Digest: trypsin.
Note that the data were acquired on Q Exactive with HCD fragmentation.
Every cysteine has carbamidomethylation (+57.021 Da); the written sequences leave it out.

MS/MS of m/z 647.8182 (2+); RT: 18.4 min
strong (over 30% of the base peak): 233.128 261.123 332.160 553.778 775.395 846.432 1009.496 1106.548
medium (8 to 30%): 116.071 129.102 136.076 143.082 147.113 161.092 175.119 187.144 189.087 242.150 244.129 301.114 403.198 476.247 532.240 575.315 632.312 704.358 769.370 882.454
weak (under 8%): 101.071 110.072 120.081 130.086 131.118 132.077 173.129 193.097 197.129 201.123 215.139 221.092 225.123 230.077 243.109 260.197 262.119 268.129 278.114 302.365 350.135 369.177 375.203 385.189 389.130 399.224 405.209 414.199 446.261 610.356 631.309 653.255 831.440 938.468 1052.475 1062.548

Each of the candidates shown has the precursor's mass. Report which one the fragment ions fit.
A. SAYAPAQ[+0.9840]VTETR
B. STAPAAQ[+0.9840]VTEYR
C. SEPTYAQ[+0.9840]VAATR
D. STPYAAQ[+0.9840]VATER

(D)
Matched b and y ion counts: 2 for A, 5 for B, 1 for C and 11 for D.

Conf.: 0.99
Identified fragments: [(175.12, "y1"), (405.21, "y3"), (476.25, "y4"), (575.32, "y5"), (704.36, "y6"), (775.40, "y7"), (846.43, "y8"), (1009.50, "y9"), (1106.55, "y10"), (553.78, "y10 2+"), (189.09, "b2"), (268.13, "b3-H2O"), (161.09, "a2"), (143.08, "int AA"), (233.13, "int PY-CO"), (261.12, "int PY"), (332.16, "int PYA"), (403.20, "int PYAA"), (532.24, "int PYAAQ[+0.9840]"), (631.31, "int PYAAQ[+0.9840]V"), (136.08, "imm. Y")]